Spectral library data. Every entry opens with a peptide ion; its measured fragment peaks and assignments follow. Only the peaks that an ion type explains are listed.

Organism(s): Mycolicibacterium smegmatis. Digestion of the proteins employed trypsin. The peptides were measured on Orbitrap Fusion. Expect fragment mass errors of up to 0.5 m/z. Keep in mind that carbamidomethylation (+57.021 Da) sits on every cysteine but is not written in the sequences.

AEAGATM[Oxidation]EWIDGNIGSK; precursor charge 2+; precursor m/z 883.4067
```
129.1	46 y1-H2O;
147.1	32 y1;
173.0	49 a2;
201.1	78 b2;
234.3	22 y2;
272.2	30 b3;
291.2	78 y3;
329.2	39 b4;
372.2	27 a5;
400.2	24 b5;
404.3	33 y4;
483.3	23 b6-H2O;
501.2	55 b6;
518.3	22 y5;
575.3	96 y6;
576.3	22 y6 M+1;
673.4	23 y7-NH3;
690.4	100 y7;
691.6	27 y7 M+1;
803.5	98 y8;
989.5	71 y9;
1118.5	54 y10;
1119.6	32 y10 M+1
```
Certainty: confident, 99%

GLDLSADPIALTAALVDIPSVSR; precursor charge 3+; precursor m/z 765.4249
```
143.1	46 a2;
157.1	35 y1-H2O;
171.1	44 b2;
175.2	48 y1;
258.1	22 a3;
286.2	86 b3;
371.2	29 a4;
381.3	22 b4-H2O;
399.2	27 b4;
545.4	81 y5;
546.4	20 y5 M+1;
658.3	100 y6;
769.4	23 b8;
773.4	63 y7;
872.5	41 y8;
985.5	38 y9
```
Certainty: confident, 99%

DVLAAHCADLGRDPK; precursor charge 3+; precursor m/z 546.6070
```
129.1	51 y1-H2O;
147.1	32 y1;
187.1	79 a2;
215.1	29 b2;
226.2	16 y2-H2O;
244.2	100 y2;
328.2	18 b3;
341.2	16 y3-H2O;
584.8	11 y10++;
698.0	32 b13++;
712.3	12 y13++;
871.6	13 y8;
1031.6	13 y9
```
Certainty: confident, 99%

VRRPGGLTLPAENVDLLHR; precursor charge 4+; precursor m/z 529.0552
```
175.2	21 y1;
269.9	9 y4++;
312.2	19 y2;
419.2	11 b8++;
425.4	17 y3;
475.9	100 b9++;
524.5	9 b10++;
538.3	32 y4;
560.0	65 b11++;
573.4	15 y10-H2O++;
624.5	71 b12++;
653.5	42 y5;
654.4	15 y5 M+1;
681.7	82 b13++;
752.5	8 y6;
788.7	25 b15++;
866.5	9 y7;
867.6	6 y7 M+1
```
Certainty: confident, 99%

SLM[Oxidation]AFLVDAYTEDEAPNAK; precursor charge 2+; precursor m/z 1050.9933
```
129.1	24 y1-H2O;
136.1	16 imm(Y);
147.2	18 y1;
173.1	21 a2;
183.2	19 b2-H2O;
200.2	19 y2-H2O;
201.2	35 b2;
314.3	19 y3-H2O;
330.1	24 b3-H2O;
348.2	31 b3;
401.1	29 b4-H2O;
412.3	22 y4-NH3;
419.3	34 b4;
429.3	100 y4;
430.4	29 y4 M+1;
500.2	36 y5;
538.4	18 a5;
548.2	19 b5-H2O;
566.4	15 b5;
629.3	24 y6;
873.4	14 y8;
974.6	24 y9;
1137.6	18 y10;
1208.5	21 y11;
1323.6	20 y12;
1324.7	14 y12 M+1
```
Certainty: confident, 99%